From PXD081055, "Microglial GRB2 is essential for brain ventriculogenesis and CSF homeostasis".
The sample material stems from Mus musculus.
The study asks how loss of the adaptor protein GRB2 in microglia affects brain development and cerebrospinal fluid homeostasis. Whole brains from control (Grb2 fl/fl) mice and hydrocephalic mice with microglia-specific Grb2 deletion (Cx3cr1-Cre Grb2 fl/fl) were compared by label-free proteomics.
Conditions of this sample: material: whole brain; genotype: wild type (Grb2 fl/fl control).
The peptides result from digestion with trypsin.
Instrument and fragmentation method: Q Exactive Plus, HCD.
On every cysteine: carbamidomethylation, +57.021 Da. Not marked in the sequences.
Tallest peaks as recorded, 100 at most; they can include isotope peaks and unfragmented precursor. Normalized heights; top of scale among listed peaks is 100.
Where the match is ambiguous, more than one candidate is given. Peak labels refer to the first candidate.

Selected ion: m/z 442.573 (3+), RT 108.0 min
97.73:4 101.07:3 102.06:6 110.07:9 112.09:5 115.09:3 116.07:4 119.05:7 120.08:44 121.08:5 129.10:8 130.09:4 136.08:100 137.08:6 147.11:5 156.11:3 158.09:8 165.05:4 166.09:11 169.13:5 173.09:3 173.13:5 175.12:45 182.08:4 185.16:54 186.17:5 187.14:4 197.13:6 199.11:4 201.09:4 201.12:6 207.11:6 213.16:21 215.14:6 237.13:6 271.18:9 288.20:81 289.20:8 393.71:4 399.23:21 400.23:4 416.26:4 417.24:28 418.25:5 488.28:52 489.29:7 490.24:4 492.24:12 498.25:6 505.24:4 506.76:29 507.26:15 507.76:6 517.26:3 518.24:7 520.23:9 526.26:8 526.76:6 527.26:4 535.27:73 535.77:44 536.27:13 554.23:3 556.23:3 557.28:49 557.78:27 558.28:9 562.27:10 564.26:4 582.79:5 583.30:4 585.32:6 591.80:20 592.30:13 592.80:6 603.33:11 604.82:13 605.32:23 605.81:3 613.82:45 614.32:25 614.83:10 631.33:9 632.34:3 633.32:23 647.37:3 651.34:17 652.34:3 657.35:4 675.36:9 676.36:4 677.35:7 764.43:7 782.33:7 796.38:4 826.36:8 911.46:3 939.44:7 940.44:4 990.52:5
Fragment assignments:
* 175.12 = y1+ +R
* 288.20 = y2+ +L
* 417.24 = y3+ +E
* 488.28 = y4+ +A
* 651.34 = y5+ +Y
* 764.43 = y6+ +L
* 506.76 = y8++ +PE[Cation:Na]
* 557.28 = y9++ +T
* 613.82 = y10++ +L
* 213.16 = b2+ +VL
* 675.36 = b6+
* 158.09 = y1-NH3+
* 271.18 = y2-NH3+
* 399.23 = y3-H2O+
* 498.25 = y8-NH3++
* 604.82 = y10-H2O++
* 657.35 = b6-H2O+
* 185.16 = a2+
* 173.09 = int AE-CO
* 187.14 = int LT-CO
* 197.13 = int LT-H2O
* 199.11 = int TP
* 201.09 = int AE
* 215.14 = int LT
* 102.06 = immonium E
* 112.09 = immonium R-NH3
* 136.08 = immonium Y
* 137.08 = immonium Y M+1
* 186.17 = a2+ M+1
* 289.20 = y2+ M+1
* 400.23 = y3-H2O+ M+1
* 418.25 = y3+ M+1
* 489.29 = y4+ M+1
* 507.26 = y8++ M+1
* 507.76 = y8++ M+2
* 557.78 = y9++ M+1
* 558.28 = y9++ M+2
* 614.32 = y10++ M+1
* 614.83 = y10++ M+2
* 676.36 = b6+ M+1
Interpretation: VLTPELYAELR with a sodium ion in place of a proton (+21.982 Da) (unlocalised) (confidence 0.90)
Protein match: Creatine kinase B-type (Ckb, Q04447); Protein positions: 33-43; Observed mass: 1324.697 Da